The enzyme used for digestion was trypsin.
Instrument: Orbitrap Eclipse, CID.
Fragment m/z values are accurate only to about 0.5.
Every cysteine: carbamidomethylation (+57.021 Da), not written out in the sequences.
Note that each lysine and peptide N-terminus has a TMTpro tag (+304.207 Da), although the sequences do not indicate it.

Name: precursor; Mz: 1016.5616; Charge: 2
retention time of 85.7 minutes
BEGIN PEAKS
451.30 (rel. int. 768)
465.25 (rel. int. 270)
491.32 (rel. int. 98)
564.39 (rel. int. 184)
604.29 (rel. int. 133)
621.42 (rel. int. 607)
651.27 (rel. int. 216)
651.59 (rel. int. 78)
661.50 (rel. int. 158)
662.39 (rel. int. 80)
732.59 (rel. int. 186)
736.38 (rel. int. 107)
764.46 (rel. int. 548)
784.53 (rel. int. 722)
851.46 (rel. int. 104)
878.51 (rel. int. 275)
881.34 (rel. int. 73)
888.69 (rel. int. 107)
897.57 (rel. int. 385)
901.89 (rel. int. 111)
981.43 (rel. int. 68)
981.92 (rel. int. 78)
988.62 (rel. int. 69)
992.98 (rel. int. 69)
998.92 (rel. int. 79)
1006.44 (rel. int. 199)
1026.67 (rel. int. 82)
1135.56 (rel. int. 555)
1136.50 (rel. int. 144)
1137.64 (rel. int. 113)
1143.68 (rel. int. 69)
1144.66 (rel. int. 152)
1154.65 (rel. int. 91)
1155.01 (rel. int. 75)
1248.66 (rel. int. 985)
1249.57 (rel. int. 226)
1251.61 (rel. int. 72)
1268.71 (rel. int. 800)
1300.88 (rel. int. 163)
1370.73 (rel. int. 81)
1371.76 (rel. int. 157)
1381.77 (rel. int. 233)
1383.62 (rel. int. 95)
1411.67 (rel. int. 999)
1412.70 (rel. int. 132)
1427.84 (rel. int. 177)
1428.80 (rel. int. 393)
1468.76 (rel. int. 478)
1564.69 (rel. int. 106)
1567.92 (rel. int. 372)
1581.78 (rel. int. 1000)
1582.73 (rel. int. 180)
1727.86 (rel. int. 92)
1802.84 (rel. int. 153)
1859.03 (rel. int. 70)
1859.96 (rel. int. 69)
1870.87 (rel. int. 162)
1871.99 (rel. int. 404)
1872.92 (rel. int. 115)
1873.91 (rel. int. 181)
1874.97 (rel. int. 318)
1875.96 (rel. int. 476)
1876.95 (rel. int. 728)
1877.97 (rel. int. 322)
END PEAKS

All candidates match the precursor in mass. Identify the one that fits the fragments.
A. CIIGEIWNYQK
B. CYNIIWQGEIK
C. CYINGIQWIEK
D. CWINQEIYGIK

Pick D, CWINQEIYGIK. How many b and y ions does each candidate match? 5 for A, 9 for B, 5 for C and 20 for D.

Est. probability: 99%
Ion assignments:
ion	m/z
y1 +K	451.30
y2 +I	564.39
y3 +G	621.42
y4 +Y	784.53
y5 +I	897.57
y6 +E	1026.67
y7 +Q	1154.65
y8 +N	1268.71
y9 +I	1381.77
y10 +W	1567.92
b1 +C	465.25
b2 +W	651.27
b3 +I	764.46
b4 +N	878.51
b5 +Q	1006.44
b6 +E	1135.56
b7 +I	1248.66
b8 +Y	1411.67
b9 +G	1468.76
b10 +I	1581.78
y8-NH3	1251.61
b5-H2O	988.62
b10-NH3	1564.69
a3	736.38
b6 isotope	1136.50
b7 isotope	1249.57
b8 isotope	1412.70
b10 isotope	1582.73